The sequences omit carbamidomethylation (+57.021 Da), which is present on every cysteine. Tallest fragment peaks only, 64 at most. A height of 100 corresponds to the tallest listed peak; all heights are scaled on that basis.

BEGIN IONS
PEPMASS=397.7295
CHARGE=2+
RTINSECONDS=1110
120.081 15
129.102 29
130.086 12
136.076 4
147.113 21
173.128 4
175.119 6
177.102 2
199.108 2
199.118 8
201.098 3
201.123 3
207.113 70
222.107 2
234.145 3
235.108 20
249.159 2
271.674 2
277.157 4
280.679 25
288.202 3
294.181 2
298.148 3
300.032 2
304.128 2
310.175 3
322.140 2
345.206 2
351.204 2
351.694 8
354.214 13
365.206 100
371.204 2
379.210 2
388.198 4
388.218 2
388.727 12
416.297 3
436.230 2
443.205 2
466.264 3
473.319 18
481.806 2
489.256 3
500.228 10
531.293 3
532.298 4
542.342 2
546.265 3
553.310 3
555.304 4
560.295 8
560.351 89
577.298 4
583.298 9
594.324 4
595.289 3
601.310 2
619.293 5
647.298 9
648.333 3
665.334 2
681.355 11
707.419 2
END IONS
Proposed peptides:
1) SFSGKLR (0.99)
Modifications: none
Formula: C35H59N11O10
Calculated mass: 793.4446 Da
Explained intensity: 47%
Bond coverage: 6 of 6
Interpreted peaks:
* 120.08 = imm(F)
* 175.12 = y1
* 207.11 = a2
* 235.11 = b2
* 271.67 = y5-H2O²⁺
* 280.68 = y5²⁺
* 288.20 = y2
* 304.13 = b3-H2O
* 322.14 = b3
* 345.21 = y6-H2O²⁺
* 354.21 = y6²⁺
* 388.73 = precursor-H2O²⁺
* 416.30 = y3
* 473.32 = y4
* 542.34 = y5-H2O
* 560.35 = y5
* 707.42 = y6

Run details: Conditions of this sample: run type: standard. The experiment used HCD for fragmentation. The sample consists of synthetic peptides.